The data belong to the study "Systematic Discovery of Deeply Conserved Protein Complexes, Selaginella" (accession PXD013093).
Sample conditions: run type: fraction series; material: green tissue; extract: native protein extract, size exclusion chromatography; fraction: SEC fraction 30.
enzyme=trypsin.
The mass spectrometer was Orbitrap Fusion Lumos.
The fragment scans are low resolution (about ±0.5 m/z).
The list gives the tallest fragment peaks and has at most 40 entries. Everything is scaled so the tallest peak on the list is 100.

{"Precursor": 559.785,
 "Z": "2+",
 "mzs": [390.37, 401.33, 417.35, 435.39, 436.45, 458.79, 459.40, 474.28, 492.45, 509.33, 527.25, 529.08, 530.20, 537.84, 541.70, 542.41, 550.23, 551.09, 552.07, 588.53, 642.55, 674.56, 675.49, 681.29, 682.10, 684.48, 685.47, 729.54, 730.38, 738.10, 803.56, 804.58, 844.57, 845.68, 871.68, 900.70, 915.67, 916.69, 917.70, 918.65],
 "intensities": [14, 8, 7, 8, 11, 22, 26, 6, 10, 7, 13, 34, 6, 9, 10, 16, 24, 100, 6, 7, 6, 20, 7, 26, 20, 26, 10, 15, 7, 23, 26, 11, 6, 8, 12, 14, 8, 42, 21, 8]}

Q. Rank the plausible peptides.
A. TTLEFHWGK [very high]

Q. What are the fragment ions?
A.
y3: 390.37
a4: 417.35
precursor-H2O²⁺: 551.09
y5: 674.56
y5 13C: 675.49
b6: 729.54
b6 13C: 730.38
y6: 803.56
y6 13C: 804.58
b7: 915.67
y7: 916.69
y7 13C: 917.70

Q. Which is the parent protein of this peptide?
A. Superoxide dismutase (SELMODRAFT_115358, D8SF57), residues 27 to 35; number of other genes with the same peptide: 1.

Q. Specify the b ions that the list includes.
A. b6 and b7.

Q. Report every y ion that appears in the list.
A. y3, y5, y6 and y7.

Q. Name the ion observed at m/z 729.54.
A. That's b6 at m/z 729.54, in other words the first 6 residues (TTLEFH), charge 1+.